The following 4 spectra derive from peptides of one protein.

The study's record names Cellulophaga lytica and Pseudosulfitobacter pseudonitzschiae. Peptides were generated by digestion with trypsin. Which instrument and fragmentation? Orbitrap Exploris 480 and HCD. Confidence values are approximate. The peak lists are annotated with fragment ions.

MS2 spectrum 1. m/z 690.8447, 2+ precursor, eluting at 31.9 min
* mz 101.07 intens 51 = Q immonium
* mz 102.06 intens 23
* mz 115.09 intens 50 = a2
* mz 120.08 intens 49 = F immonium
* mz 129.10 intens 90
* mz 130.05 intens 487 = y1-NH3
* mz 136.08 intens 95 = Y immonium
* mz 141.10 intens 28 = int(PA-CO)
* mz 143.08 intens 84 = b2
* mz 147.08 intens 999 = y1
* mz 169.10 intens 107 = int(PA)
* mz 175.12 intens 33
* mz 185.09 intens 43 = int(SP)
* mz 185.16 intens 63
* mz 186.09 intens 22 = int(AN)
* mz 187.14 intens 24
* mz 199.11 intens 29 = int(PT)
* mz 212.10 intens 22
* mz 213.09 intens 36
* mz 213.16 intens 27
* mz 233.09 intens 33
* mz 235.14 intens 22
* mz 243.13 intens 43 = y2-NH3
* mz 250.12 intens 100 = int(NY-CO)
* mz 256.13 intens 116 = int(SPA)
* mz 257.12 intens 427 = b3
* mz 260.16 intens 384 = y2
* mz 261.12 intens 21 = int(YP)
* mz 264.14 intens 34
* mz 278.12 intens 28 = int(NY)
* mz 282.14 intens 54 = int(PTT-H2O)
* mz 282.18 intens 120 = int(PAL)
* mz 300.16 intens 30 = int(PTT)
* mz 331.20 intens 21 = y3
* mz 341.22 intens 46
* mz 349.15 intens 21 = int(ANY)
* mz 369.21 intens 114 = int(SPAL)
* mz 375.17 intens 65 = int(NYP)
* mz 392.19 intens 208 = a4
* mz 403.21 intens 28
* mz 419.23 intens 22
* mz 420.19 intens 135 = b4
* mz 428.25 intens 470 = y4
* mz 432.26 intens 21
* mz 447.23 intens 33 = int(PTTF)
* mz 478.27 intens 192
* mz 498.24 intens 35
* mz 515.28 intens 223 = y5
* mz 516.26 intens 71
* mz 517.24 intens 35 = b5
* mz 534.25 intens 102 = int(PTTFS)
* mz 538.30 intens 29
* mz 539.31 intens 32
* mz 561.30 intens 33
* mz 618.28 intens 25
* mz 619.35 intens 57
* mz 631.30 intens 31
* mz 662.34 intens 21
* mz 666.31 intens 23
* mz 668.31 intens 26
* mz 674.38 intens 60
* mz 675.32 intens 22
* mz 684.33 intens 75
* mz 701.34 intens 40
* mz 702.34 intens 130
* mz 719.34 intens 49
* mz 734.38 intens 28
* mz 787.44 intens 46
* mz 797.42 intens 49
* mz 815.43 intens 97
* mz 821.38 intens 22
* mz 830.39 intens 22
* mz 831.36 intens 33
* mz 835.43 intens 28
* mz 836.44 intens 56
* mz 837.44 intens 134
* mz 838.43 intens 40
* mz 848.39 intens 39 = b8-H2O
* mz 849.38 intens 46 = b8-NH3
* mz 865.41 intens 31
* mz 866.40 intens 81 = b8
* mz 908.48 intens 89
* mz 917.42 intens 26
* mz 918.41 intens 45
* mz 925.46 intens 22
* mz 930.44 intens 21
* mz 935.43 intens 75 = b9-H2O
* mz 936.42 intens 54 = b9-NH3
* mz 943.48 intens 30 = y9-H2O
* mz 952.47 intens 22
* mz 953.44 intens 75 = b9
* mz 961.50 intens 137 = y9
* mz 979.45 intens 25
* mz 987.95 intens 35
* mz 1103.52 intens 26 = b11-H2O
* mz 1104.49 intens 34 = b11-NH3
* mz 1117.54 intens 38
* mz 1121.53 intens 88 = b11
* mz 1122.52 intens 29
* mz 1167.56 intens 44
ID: AANYPTTFSPALQ
Match confidence: secure

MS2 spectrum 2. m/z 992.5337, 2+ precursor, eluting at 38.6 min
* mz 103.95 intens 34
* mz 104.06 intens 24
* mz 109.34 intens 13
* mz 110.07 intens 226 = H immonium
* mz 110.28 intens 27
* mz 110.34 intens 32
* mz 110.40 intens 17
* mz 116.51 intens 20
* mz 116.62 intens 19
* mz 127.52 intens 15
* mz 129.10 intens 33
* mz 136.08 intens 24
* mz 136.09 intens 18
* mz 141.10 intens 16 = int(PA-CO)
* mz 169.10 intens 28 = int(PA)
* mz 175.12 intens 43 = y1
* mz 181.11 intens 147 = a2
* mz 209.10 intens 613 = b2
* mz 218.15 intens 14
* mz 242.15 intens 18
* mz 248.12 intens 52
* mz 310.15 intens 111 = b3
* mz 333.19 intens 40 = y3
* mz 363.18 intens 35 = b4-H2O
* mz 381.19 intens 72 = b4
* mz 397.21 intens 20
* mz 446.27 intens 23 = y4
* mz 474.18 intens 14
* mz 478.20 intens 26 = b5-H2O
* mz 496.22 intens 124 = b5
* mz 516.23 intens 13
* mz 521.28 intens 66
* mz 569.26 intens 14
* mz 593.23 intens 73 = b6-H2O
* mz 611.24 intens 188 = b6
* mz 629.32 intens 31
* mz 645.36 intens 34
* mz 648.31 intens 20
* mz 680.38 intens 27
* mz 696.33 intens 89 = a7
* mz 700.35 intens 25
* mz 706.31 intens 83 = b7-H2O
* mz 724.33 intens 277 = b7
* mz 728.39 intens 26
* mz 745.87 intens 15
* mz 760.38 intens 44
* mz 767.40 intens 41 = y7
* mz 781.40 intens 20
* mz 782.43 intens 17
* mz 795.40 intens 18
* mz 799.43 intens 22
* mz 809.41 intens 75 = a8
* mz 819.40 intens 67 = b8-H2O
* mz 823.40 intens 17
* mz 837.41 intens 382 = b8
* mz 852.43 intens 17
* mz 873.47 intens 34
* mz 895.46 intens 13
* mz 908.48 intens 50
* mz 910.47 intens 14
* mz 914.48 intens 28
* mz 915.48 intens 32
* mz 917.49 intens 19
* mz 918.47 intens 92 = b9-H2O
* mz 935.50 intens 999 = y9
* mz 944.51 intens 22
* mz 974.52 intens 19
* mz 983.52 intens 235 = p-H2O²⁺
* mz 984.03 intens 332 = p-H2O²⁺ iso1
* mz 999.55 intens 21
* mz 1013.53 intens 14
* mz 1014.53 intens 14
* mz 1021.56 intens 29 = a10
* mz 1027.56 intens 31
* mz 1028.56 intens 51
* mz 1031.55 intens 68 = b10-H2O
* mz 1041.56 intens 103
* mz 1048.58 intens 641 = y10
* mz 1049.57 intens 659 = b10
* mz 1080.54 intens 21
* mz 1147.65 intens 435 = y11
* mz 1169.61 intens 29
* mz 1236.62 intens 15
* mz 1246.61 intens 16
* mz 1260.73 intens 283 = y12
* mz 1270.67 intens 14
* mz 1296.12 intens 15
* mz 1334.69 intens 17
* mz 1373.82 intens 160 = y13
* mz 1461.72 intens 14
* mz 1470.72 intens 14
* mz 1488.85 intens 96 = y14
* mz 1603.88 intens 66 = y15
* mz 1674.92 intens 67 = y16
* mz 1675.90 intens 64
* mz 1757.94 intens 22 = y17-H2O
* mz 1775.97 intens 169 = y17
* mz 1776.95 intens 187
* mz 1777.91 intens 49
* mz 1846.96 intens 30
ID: HATADDLLVLPASSFIGTR
Match confidence: secure
Probably co-isolated: LQTEEGQKVTFDNVLLLENGKDITIGAPAIDGAAVEAK/4 at m/z 992.78, with 218.15 y2, 242.15 b2, 645.36 y7, 760.38 y8, 873.47 y9, 944.51 y10, 1013.53 b9, 1041.56 y11

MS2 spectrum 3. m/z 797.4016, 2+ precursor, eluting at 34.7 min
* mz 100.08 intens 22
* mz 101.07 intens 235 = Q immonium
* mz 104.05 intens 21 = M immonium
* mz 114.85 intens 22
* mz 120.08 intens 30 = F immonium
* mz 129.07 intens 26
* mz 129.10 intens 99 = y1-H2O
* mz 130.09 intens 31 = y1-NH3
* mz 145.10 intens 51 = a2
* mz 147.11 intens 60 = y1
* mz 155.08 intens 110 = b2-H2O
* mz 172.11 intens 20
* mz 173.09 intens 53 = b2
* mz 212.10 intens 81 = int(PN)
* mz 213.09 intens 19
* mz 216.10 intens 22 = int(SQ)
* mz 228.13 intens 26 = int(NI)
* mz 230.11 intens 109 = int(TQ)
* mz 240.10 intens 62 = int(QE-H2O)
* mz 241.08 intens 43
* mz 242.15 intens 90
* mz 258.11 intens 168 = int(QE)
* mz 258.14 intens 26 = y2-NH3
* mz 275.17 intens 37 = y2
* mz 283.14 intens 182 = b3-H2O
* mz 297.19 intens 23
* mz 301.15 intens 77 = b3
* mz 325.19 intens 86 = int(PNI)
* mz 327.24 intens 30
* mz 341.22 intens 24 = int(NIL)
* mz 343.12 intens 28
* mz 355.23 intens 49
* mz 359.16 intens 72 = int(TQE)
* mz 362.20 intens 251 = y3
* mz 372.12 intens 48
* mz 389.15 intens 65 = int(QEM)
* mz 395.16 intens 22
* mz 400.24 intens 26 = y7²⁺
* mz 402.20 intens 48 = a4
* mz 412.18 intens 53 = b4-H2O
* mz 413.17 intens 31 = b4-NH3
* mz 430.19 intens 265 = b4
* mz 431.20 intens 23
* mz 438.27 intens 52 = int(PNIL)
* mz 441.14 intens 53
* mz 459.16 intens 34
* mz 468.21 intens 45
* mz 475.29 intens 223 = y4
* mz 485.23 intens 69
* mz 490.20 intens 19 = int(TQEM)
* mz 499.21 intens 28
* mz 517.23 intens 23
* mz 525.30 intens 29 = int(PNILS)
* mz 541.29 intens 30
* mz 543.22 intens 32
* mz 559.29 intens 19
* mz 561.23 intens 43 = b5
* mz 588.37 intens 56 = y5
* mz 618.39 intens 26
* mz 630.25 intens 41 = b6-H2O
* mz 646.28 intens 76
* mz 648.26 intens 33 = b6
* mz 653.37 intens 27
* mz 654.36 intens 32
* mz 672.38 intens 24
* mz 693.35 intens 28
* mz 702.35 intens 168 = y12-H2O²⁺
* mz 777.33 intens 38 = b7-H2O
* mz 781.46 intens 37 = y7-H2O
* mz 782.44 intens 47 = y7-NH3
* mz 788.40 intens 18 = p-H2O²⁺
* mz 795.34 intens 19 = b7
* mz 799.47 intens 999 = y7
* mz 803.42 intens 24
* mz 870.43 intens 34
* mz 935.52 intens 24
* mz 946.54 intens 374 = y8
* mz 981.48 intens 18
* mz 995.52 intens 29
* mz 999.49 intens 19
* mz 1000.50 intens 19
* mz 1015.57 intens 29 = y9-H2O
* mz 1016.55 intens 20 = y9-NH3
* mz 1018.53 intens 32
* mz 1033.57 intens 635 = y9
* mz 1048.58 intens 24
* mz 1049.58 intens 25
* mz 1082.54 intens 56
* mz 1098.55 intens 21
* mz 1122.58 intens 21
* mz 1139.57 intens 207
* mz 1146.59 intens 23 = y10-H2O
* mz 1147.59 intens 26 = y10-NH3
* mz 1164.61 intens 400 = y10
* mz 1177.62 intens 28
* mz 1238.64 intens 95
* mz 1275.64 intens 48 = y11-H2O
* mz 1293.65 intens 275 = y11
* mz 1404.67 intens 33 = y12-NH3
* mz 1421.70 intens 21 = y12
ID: ATQEMSFPNILSQK
Match confidence: secure

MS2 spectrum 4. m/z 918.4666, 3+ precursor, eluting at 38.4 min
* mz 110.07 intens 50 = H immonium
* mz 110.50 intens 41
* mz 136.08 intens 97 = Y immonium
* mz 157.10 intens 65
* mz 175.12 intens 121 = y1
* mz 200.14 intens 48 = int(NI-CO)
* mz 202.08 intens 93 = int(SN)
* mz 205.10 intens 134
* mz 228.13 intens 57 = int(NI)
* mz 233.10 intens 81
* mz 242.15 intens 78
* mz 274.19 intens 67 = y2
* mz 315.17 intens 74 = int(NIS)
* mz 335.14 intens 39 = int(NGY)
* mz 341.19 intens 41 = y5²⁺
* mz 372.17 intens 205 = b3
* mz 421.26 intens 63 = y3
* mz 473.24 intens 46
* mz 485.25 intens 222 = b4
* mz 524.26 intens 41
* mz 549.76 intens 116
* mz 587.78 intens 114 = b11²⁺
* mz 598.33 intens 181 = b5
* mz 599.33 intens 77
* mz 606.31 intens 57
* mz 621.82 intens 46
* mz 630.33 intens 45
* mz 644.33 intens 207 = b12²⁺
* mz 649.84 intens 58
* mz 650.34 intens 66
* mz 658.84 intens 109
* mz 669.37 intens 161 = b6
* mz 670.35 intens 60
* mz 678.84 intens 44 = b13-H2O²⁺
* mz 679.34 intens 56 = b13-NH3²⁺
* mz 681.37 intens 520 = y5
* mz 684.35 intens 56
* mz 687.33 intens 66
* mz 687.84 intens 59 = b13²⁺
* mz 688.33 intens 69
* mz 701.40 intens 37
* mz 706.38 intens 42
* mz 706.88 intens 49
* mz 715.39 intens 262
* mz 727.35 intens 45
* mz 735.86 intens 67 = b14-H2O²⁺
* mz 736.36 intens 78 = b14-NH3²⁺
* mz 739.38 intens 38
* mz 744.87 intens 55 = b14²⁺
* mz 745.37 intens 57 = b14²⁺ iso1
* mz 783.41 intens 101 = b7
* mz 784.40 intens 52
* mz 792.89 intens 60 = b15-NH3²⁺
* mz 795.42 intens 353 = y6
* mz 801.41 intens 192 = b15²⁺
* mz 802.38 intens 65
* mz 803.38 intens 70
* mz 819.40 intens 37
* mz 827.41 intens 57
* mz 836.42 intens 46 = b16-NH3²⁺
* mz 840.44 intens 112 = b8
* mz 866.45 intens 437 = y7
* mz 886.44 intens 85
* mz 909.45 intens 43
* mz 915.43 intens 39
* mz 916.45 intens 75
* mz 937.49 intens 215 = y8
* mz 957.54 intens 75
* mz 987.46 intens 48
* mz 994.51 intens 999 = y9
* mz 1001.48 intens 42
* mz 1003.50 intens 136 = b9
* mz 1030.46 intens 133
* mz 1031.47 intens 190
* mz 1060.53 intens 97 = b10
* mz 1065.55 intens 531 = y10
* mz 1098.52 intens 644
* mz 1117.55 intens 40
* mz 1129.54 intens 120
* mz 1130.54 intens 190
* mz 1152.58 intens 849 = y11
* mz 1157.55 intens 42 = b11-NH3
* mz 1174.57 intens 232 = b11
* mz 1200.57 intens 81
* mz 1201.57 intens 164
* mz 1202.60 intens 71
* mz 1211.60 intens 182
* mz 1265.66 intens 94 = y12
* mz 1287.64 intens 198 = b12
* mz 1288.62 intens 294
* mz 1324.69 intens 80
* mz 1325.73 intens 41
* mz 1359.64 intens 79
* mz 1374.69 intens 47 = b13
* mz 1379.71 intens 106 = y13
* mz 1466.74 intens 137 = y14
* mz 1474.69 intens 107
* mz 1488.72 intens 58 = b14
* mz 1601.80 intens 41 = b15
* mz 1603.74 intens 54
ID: SFHLLANGYGNISNLSAGAANPYFVR
Match confidence: secure
Probably co-isolated: TMEDASAVDLDYYWR/2 at m/z 917.91, with 233.10 b2, 524.26 y3, 687.33 y4, 915.43 y6, 1030.46 y7, 1129.54 y8, 1200.57 y9

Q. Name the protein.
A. Lipolytic protein G-D-S-L family (Celly_1046, F0RES0, Cellulophaga lytica).

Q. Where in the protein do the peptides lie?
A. ATQEMSFPNILSQK (64-77), SFHLLANGYGNISNLSAGAANPYFVR (154-179), HATADDLLVLPASSFIGTR (354-372), AANYPTTFSPALQ (495-507).

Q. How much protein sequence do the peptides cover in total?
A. A total of 72 of 507 residues (14%).